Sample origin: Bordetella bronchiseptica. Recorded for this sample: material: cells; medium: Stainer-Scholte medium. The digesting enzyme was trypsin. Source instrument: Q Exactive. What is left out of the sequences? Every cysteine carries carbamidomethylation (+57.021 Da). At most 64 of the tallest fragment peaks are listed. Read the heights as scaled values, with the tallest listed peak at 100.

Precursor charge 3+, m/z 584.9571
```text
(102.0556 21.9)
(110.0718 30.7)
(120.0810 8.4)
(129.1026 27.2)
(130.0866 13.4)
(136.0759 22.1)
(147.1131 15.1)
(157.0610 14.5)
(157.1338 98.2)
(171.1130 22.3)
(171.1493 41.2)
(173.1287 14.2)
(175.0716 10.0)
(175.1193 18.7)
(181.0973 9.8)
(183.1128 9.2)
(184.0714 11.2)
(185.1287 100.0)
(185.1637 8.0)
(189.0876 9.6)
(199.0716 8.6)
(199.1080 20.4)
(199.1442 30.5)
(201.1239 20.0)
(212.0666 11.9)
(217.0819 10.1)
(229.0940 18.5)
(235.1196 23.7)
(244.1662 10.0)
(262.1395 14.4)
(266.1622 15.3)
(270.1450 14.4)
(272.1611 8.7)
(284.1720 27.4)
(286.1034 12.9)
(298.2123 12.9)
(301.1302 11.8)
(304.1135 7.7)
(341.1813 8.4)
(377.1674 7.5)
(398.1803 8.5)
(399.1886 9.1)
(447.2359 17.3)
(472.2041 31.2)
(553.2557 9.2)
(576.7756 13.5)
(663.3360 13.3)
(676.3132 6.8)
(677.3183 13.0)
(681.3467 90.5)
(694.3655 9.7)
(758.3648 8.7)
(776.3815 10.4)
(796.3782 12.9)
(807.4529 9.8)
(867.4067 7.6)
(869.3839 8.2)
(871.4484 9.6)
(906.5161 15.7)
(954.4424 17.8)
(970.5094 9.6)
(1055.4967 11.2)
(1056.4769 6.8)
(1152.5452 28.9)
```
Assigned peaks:
m/z 102.0556: imm. E
m/z 110.0718: imm. H
m/z 129.1026: y1-H2O
m/z 130.0866: y1-NH3
m/z 136.0759: imm. Y
m/z 147.1131: y1
m/z 157.0610: internal-SS-H2O
m/z 157.1338: a2
m/z 171.1130: internal-PT-CO
m/z 173.1287: internal-LS-CO
m/z 175.0716: internal-SS
m/z 181.0973: internal-PT-H2O
m/z 183.1128: internal-LS-H2O
m/z 185.1287: b2
m/z 189.0876: internal-TS
m/z 199.0716: internal-SE-H2O
m/z 199.1080: internal-PT
m/z 201.1239: internal-LS
m/z 217.0819: internal-SE
m/z 235.1196: internal-PH
m/z 266.1622: y2-H2O
m/z 272.1611: internal-ALS
m/z 284.1720: y2
m/z 286.1034: internal-SSE-H2O
m/z 298.2123: b3
m/z 301.1302: internal-HY
m/z 304.1135: internal-SSE
m/z 341.1813: y5²⁺
m/z 398.1803: internal-PHY
m/z 447.2359: y3
m/z 472.2041: internal-PTSAD
m/z 576.7756: y10²⁺
m/z 681.3467: y5
m/z 796.3782: y6
m/z 867.4067: y7
m/z 954.4424: y8
m/z 1055.4967: y9
m/z 1152.5452: y10
First choice: IALSSEPTSADPHYHK
Reliability: 0.99
Modifications: none; Chemical formula: C77H117N21O26; Monoisotopic mass: 1751.8479 Da; Explained intensity: 72%; Precursor neutral mass: 1751.849 Da; Residues the ladder does not order: I1-A2, S4-E6, P12-H13